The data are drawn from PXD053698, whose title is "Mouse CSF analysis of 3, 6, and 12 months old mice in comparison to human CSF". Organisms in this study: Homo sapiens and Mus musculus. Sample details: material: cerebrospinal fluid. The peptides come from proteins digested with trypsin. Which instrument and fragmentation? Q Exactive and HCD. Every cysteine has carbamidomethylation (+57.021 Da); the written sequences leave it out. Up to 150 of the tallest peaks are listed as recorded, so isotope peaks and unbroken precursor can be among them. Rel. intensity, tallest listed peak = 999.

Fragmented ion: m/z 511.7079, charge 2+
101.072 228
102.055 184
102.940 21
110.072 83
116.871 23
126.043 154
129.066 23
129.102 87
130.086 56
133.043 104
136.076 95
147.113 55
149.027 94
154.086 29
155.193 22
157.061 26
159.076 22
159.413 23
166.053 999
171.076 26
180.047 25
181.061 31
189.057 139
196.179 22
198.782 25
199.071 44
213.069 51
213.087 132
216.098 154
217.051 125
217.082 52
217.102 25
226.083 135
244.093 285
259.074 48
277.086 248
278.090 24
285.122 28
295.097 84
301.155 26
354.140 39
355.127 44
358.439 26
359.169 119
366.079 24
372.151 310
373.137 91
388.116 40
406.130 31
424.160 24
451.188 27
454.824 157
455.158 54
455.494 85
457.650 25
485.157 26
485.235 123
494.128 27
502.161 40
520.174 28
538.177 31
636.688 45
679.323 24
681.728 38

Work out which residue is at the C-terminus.
M (methionine).

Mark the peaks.
- y1, 166.053
- y2, 295.097
- y4, 538.177
- b2, 244.093
- b3, 372.151
- b4, 485.235
- y2-H2O, 277.086
- y3-H2O, 406.130
- y4-H2O, 520.174
- b2-H2O, 226.083
- b3-H2O, 354.140
- b3-NH3, 355.127
- a2, 216.098
- int NEE, 373.137
- imm(Q), 101.072
- imm(E), 102.055
- a2 iso1, 217.102
- y2-H2O iso1, 278.090

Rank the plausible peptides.
  NEQINEEM(ox) (prob. 0.99)

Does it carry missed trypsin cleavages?
Missed sites: 0.

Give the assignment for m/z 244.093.
The ion b2 gives the peak at m/z 244.093; it corresponds to the first 2 residues (NE), charge 1+.

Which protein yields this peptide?
Secretogranin-2 (Scg2, Q03517, Mus musculus), residues 277 to 284.